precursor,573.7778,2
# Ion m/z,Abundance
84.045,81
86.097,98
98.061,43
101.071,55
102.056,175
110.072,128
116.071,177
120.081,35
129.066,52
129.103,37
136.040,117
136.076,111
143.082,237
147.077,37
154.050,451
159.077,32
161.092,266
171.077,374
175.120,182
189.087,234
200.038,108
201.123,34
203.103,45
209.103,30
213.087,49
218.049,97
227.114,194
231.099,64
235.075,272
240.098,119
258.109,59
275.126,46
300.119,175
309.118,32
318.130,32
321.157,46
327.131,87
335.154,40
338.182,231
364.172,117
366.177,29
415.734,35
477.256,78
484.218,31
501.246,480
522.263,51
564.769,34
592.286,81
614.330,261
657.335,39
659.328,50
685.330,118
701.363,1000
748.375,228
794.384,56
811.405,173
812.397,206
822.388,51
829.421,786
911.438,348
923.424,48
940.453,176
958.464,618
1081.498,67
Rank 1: STEQSLYYR (prob. 99%)
Mods: none
Monoisotopic mass: 1145.5353 Da
Precursor error: +5.0 ppm
Intensity explained: 63%
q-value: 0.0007
Organism: Homo sapiens
Measured neutral mass: 1145.541 Da
Residues the ladder does not order: S1-T2
Fragment assignments:
- 175.120: y1
- 338.182: y2
- 501.246: y3
- 614.330: y4
- 701.363: y5
- 829.421: y6
- 958.464: y7
- 189.087: b2
- 318.130: b3
- 321.157: y2-NH3
- 484.218: y3-NH3
- 811.405: y6-H2O
- 812.397: y6-NH3
- 940.453: y7-H2O
- 171.077: b2-H2O
- 300.119: b3-H2O
- 161.092: a2
- 564.769: p-H2O^2
- 201.123: int(SL)
- 203.103: int(TE-CO)
- 213.087: int(TE-H2O)
- 231.099: int(TE)
- 240.098: int(EQ-H2O)
- 258.109: int(EQ)
- 84.045: imm. E-H2O
- 86.097: imm. L/I
- 101.071: imm. Q
- 102.056: imm. E
- 136.076: imm. Y

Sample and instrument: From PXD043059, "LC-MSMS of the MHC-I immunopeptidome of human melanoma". Species: Homo sapiens. Experimental condition: extract: MHC class I immunoprecipitated peptides. No digest: the peptides were measured without adding a protease. MS/MS acquired on orbitrap.